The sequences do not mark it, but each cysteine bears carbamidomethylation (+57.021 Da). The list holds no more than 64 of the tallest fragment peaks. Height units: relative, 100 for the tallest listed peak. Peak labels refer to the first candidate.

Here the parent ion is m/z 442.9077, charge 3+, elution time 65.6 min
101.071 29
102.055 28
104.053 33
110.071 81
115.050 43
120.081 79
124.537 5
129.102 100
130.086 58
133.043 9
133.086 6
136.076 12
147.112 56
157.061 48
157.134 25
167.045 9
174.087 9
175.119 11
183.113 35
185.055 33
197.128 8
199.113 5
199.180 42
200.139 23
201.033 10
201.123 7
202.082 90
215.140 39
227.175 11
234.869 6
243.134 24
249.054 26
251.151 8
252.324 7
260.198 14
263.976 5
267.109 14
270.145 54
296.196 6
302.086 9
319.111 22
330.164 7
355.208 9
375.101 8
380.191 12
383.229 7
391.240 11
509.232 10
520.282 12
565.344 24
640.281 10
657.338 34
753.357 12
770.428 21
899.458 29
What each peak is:
147.112 → y1
260.198 → y2
391.240 → y3
520.282 → y4
657.338 → y5
770.428 → y6
899.458 → y7
202.082 → b2
129.102 → y1-H2O
130.086 → y1-NH3
185.055 → b2-NH3
174.087 → a2
380.191 → int. EIH
102.055 → imm. E
104.053 → imm. M
110.071 → imm. H
Proposed peptide: SNILEIHEMLK
Probability correct: 0.99
Also possible: none
Formula: C58H99N15O18S
Mass error: -0.0 ppm
Matched intensity: 46%
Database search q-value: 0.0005
From protein: Chemotaxis protein CheV2 (cheV2, O25337)
Residues: 299-309
Residues the ladder does not order: S1-N2

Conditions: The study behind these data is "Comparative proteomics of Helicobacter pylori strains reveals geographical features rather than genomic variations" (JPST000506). Conditions of this sample: organism: Helicobacter pylori. Protein digestion was performed with trypsin.